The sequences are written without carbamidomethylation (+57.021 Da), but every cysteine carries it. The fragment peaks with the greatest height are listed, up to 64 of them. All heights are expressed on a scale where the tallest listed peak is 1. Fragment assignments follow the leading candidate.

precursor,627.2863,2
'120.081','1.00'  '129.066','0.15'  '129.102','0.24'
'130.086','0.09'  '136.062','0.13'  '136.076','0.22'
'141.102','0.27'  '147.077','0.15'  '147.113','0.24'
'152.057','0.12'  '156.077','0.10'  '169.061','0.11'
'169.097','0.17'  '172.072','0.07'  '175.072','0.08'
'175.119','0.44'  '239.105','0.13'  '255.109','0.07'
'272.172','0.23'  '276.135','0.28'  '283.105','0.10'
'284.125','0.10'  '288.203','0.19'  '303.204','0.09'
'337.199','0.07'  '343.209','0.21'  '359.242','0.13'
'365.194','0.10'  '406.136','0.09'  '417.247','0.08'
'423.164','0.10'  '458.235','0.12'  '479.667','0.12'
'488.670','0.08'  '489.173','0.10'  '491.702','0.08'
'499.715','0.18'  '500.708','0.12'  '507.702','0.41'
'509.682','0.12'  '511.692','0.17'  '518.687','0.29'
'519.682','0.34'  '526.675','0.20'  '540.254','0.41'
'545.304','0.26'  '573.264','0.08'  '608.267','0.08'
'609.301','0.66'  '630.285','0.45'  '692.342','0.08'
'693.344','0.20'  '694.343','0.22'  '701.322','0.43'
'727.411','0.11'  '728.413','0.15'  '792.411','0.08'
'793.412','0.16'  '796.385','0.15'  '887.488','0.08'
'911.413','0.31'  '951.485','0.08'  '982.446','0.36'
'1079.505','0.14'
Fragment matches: y1 +K = 147.113, y3 +GV = 303.204, y7 = 796.385, y8 +D = 911.413, y9 +A = 982.446, y10 +P = 1079.505, y10^2+ = 540.254, b2 +SS = 175.072, y1-H2O = 129.102, y1-NH3 = 130.086, a2 = 147.077, imm(Y) = 136.076
Peptide candidates:
#1 SSPADSYNEGVK: secure
Molecular formula: C52H80N14O22; Calculated mass: 1252.5572 Da; Bonds covered: 6 of 11; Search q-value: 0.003; Protein: Focal adhesion kinase 1 (PTK2, Q05397); Protein's organism: Homo sapiens; Specificity: one end was not made by the enzyme; Residues the ladder does not order: S6-E9, G10-V11

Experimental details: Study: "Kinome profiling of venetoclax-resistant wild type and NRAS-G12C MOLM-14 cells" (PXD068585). Sample origin: Homo sapiens. Conditions of this sample: strain: MOLM-14; material: cells; genotype: NRAS G12C; extract: multiplexed kinase inhibitor bead enrichment. Enzyme: trypsin. Spectra were recorded on Q Exactive HF using HCD fragmentation.